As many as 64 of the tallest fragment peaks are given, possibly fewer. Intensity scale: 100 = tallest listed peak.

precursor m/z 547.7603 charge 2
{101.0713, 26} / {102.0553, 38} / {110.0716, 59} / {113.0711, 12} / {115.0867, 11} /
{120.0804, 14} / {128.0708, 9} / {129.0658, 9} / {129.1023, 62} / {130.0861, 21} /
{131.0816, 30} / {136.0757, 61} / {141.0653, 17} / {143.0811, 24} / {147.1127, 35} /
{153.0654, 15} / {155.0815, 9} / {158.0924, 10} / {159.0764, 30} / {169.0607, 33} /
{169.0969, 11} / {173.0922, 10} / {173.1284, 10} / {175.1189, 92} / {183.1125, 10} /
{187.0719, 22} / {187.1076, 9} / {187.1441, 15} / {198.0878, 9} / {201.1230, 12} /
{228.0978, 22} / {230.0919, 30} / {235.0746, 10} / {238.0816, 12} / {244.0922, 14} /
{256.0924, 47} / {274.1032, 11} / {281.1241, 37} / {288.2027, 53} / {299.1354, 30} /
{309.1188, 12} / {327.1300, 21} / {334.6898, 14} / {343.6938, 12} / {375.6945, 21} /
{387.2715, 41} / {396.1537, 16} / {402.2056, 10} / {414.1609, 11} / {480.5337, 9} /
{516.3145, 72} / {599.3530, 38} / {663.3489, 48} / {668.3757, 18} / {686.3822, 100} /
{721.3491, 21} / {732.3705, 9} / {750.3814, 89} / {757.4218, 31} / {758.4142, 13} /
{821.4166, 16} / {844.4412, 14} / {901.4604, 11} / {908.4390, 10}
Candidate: EGSASM[Oxidation]EVLR
Probability correct: 99%
Other candidates: none
PTMs: oxidation on M6; Precursor error: -1.2 ppm; Backbone bonds with an ion: 8 of 9; Measured neutral mass: 1093.506 Da; Order taken from the database: E1-G2
Matched peaks: 175.1189: y1; 288.2027: y2; 387.2715: y3; 516.3145: y4; 663.3489: y5; 750.3814: y6; 375.6945: y6(2+); 821.4166: y7; 187.0719: b2; 274.1032: b3; 158.0924: y1-17; 599.3530: y5-64; 686.3822: y6-64; 732.3705: y6-18; 343.6938: y6-64(2+); 757.4218: y7-64; 402.2056: y7-18(2+); 169.0607: b2-18; 256.0924: b3-18; 327.1300: b4-18; 414.1609: b5-18; 102.0553: a1; 159.0764: a2; 235.0746: int SM[Oxidation]

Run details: This one is from Drosophila melanogaster. Digestion of the proteins employed trypsin. Instrument = Q Exactive; fragmentation = HCD.